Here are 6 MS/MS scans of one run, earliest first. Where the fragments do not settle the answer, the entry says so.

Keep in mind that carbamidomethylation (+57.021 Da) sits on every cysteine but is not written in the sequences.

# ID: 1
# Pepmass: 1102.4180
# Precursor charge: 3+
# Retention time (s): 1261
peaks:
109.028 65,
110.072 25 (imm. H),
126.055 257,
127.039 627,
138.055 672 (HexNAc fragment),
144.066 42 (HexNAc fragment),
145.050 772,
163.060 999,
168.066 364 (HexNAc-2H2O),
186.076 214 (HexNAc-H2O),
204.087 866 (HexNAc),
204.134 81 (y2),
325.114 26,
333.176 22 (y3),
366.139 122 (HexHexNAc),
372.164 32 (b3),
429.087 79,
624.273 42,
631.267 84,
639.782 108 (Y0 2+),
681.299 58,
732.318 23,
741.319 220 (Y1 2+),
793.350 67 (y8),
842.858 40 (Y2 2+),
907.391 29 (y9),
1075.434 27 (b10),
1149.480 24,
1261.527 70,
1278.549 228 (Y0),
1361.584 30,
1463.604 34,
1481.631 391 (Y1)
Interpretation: FSHN[+2026.6870]GTCAAEGK
Match confidence: 0.90
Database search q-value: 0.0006
Observed mass: 3304.232 Da

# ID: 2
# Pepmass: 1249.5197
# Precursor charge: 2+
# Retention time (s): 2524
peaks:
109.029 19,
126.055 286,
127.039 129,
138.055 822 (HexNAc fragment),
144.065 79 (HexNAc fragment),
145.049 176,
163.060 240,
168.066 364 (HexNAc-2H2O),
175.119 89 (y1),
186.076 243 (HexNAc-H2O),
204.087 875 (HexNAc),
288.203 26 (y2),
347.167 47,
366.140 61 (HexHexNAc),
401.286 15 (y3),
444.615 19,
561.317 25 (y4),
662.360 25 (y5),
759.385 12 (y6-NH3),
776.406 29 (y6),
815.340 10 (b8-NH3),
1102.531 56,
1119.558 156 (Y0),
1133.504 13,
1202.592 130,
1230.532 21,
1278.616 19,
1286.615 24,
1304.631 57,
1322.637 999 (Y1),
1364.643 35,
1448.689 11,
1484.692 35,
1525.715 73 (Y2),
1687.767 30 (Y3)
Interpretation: GATNNTCIIR plus an N-glycan of composition HexNAc2Hex6 (+1378.476 Da), site not determined
Match confidence: 0.90
Observed mass: 2497.025 Da

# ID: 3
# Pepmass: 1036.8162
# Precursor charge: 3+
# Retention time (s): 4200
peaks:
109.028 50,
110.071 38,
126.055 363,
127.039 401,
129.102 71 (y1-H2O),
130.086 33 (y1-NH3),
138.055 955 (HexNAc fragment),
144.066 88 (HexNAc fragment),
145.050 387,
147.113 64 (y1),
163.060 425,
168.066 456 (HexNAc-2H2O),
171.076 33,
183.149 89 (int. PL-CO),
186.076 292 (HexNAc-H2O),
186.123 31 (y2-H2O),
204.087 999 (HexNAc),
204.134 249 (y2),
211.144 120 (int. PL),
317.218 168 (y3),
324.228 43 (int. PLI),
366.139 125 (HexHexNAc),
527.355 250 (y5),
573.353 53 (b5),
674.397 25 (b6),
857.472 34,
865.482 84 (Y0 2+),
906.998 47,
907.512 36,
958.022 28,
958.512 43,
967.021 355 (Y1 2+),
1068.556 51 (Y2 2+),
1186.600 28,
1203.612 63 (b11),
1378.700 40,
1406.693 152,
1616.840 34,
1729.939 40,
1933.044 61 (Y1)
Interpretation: RGVFITN[+1378.4757]ETGQPLIGK
Match confidence: 0.90
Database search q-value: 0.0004
Observed mass: 3107.427 Da

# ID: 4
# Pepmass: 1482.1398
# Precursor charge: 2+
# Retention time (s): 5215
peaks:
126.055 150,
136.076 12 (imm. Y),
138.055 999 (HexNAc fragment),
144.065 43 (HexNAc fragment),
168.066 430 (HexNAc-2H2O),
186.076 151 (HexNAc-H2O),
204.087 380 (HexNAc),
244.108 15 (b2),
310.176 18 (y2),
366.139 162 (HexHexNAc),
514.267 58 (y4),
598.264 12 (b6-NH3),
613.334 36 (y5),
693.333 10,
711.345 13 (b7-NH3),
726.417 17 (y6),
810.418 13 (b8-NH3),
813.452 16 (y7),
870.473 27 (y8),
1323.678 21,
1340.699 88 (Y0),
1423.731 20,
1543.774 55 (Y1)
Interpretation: GWLN[+1622.5816]GSLVGFYK
Match confidence: 0.90
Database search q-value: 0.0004
Observed mass: 2962.265 Da

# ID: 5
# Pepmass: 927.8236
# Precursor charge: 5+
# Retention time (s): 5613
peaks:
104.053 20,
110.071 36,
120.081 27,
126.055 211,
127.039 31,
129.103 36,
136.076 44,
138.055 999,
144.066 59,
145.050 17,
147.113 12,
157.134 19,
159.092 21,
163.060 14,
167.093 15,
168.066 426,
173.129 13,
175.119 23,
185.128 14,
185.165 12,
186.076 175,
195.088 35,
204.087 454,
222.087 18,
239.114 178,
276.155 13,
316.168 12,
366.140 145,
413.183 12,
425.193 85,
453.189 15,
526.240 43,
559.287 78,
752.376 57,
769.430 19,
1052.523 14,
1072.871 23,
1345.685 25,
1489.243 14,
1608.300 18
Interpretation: none found
Observed mass: 4634.082 Da

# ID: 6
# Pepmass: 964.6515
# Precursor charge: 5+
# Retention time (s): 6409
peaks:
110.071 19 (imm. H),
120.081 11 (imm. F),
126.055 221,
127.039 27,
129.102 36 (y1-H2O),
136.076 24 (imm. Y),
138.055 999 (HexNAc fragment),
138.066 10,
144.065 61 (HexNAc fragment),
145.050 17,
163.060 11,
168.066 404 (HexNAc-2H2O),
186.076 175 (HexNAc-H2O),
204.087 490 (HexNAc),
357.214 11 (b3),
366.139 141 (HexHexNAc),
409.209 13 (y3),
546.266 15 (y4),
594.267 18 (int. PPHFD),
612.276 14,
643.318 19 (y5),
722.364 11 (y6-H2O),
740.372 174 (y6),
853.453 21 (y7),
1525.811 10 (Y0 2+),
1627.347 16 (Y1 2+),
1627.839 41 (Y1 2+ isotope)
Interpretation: KLDFIVLNETRFWYQMILPPHFDK carrying about 1769 Da of N-glycan of unsettled composition
Match confidence: 0.90
Observed mass: 4818.221 Da

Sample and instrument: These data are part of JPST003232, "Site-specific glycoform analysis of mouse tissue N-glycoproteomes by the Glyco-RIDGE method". The origin of the sample is Mus musculus. Sample conditions: material: liver. Digested with trypsin. Acquired on LTQ Orbitrap Velos.